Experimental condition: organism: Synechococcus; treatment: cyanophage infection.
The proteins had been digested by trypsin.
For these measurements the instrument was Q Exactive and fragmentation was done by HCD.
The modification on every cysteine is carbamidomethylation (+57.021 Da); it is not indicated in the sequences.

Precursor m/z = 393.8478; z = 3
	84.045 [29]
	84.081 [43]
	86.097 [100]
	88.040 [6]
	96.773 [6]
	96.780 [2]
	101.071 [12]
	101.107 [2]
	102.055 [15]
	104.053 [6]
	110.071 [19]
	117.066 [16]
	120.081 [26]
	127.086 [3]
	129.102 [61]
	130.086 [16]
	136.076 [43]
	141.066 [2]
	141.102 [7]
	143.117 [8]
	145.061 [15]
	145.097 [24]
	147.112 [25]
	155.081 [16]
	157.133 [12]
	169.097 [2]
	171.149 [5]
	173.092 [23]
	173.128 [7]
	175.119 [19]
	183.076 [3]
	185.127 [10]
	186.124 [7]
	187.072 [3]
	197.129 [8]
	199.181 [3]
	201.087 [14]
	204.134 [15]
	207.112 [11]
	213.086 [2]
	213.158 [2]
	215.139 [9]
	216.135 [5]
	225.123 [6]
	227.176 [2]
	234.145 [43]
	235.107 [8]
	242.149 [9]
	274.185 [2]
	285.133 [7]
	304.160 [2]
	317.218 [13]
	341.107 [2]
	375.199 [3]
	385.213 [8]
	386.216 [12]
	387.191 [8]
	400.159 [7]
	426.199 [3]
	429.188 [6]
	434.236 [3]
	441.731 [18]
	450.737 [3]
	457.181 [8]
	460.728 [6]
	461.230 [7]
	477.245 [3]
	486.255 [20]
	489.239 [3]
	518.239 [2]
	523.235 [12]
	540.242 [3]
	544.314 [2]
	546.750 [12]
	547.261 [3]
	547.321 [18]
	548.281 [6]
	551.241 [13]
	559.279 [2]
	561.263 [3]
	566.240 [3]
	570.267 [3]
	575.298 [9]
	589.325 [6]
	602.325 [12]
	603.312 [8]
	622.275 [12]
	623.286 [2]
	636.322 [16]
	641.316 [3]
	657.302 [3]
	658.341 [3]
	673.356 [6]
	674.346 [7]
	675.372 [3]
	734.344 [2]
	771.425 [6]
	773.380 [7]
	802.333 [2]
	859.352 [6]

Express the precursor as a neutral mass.
A neutral mass of 1178.522 Da follows from (m/z − 1.00728) × 3.

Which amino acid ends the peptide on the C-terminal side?
Lysine, written K.

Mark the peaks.
* 84.081 = imm. K-NH3
* 86.097 = imm. L/I
* 88.040 = imm. D
* 101.107 = imm. K
* 110.071 = imm. H
* 117.066 = a2
* 120.081 = imm. F
* 129.102 = y1-H2O
* 130.086 = y1-NH3
* 145.061 = b2
* 147.112 = y1
* 216.135 = y2-H2O
* 234.145 = y2
* 387.191 = y7^2
* 400.159 = internal DFH
* 457.181 = internal GDFH
* 460.728 = y8^2
* 518.239 = y9^2
* 523.235 = y5
* 546.750 = y10^2
* 636.322 = y6
* 657.302 = b6
* 773.380 = y7

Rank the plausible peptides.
{"SGDFHLSSDSK": "very strong, 99%"}

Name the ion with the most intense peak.
mz=86.097; ion=imm. L/I; description=the immonium ion of leucine or isoleucine

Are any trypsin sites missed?
Zero missed sites.

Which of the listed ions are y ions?
y1, y2, y5, y6, y7, y8, y9 and y10.

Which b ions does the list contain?
b2 and b6.